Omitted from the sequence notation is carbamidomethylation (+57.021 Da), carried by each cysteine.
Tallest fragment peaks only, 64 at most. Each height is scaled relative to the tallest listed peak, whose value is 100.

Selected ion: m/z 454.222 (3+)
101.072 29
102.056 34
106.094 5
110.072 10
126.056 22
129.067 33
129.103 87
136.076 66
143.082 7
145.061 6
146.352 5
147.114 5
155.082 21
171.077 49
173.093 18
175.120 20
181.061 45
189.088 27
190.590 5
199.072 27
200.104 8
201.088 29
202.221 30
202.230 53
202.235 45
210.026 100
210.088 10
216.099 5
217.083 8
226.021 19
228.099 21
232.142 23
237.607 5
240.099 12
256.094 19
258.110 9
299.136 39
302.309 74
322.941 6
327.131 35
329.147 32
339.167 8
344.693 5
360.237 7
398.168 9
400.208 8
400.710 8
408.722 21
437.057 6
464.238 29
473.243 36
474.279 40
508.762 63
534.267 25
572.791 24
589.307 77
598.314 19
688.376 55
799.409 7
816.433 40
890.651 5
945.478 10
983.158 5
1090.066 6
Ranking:
* ESGAAEQVDNKGR: firm
Modifications: none; Monoisotopic mass: 1359.6379 Da; Taxon: Bos taurus; Measured neutral mass: 1359.644 Da
Peak identities: 101.072 [immonium Q], 102.056 [a(1)], 175.120 [y(1)], 189.088 [a(2)], 199.072 [b(2)-H2O], 200.104 [int. GAA], 216.099 [int. SGA], 217.083 [b(2)], 232.142 [y(2)], 256.094 [b(3)-H2O], 327.131 [b(4)-H2O], 329.147 [int. AEQ], 344.693 [y(6)++], 360.237 [y(3)], 398.168 [b(5)-H2O], 400.208 [y(7)-NH3++], 400.710 [y(7)-NH3++ iso1], 408.722 [y(7)++], 464.238 [y(8)-H2O++], 473.243 [y(8)++], 474.279 [y(4)], 508.762 [y(9)++], 572.791 [y(11)++], 589.307 [y(5)], 688.376 [y(6)], 799.409 [y(7)-NH3], 816.433 [y(7)], 945.478 [y(8)]

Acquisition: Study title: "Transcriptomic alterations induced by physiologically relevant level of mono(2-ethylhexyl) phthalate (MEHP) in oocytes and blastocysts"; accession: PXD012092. The sample was obtained from Bos taurus. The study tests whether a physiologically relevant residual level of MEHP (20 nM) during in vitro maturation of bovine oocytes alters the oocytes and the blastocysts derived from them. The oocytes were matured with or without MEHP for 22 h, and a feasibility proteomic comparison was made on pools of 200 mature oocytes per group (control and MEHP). Conditions of this sample: material: in vitro matured oocytes (pool of 200). Proteins were cut into peptides with trypsin. MS used: Q Exactive.